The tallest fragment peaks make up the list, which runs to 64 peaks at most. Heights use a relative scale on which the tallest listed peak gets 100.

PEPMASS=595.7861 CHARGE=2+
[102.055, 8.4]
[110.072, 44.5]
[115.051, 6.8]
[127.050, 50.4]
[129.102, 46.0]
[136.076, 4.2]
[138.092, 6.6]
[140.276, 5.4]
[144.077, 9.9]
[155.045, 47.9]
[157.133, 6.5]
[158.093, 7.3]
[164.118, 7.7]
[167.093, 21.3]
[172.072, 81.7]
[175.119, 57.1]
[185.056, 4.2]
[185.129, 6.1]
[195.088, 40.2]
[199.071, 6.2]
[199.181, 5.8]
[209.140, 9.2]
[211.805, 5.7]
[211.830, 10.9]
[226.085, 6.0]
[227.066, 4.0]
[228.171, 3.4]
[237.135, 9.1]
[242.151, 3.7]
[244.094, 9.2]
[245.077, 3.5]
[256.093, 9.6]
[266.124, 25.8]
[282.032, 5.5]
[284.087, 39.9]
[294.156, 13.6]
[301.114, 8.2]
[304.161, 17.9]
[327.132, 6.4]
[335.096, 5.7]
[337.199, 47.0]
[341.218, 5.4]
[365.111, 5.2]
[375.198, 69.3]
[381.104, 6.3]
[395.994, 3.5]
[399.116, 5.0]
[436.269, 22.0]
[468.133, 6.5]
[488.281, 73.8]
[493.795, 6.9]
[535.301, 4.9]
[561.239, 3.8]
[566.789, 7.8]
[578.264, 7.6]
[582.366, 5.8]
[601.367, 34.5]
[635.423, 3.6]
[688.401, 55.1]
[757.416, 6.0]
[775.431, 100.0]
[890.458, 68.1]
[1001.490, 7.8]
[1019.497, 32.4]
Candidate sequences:
1) GNEDSSLLAER, probability 99%
Modified residues: none | Formula: C47H79N15O21 | Monoisotopic mass: 1189.5575 Da | Bonds covered: 9 of 10 | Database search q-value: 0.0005 | Species: Bacillus subtilis | Neutral mass: 1189.558 Da | Stretches of unproven order: G1-N2
Ion assignments:
175.12	y_1
304.16	y_2
375.20	y_3
488.28	y_4
601.37	y_5
688.40	y_6
775.43	y_7
890.46	y_8
1019.50	y_9
172.07	b_2
301.11	b_3
158.09	y_1-NH3
757.42	y_7-H2O
1001.49	y_9-H2O
155.05	b_2-NH3
284.09	b_3-NH3
399.12	b_4-NH3
144.08	a_2
157.13	int LA-CO
185.13	int LA
226.09	int NE-H2O
227.07	int ED-H2O
244.09	int NE
245.08	int ED
102.06	immonium E

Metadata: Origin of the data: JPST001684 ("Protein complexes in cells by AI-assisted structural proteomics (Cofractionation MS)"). Sample origin: Bacillus subtilis subsp. subtilis str. 168. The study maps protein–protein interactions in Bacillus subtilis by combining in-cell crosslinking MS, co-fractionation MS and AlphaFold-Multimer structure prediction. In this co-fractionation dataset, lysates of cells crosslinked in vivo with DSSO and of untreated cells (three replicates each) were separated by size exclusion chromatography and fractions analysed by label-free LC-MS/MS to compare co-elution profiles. Sample details: strain: 168. The protease here was trypsin. Which instrument? Q Exactive.